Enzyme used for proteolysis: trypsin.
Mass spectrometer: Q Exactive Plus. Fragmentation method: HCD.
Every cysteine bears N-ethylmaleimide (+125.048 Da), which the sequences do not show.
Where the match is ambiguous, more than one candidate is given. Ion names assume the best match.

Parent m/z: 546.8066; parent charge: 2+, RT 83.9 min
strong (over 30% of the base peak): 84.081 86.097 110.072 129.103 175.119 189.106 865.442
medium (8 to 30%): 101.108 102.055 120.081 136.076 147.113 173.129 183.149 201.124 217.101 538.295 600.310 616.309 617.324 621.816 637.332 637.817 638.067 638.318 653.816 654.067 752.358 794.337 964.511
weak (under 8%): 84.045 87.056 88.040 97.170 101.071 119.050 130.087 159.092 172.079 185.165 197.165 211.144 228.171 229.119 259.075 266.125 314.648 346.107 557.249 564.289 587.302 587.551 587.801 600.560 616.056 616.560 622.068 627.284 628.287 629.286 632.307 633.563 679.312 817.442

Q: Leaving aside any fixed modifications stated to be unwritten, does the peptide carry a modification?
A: Negative.

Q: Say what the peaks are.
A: 175.119 [y1 +R], 637.332 [y5], 752.358 [y6 +D], 865.442 [y7 +L], 964.511 [y8 +V], 228.171 [b2 +KV], 211.144 [b2-17], 101.108 [a1], 538.295 [prec-17^2], 84.045 [E-18 immonium], 84.081 [K-17 immonium], 86.097 [L/I immonium], 88.040 [D immonium], 102.055 [E immonium], 120.081 [F immonium]

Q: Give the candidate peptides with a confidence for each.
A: {"KVLDSFVER": "99%"}

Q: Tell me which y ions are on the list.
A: y1, y5, y6, y7 and y8.

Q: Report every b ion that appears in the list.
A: b2.

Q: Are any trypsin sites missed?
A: Yes: after K1 (1 in all).

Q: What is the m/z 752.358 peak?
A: The ion y6 accounts for m/z 752.358: the last 6 residues (DSFVER), charge 1+.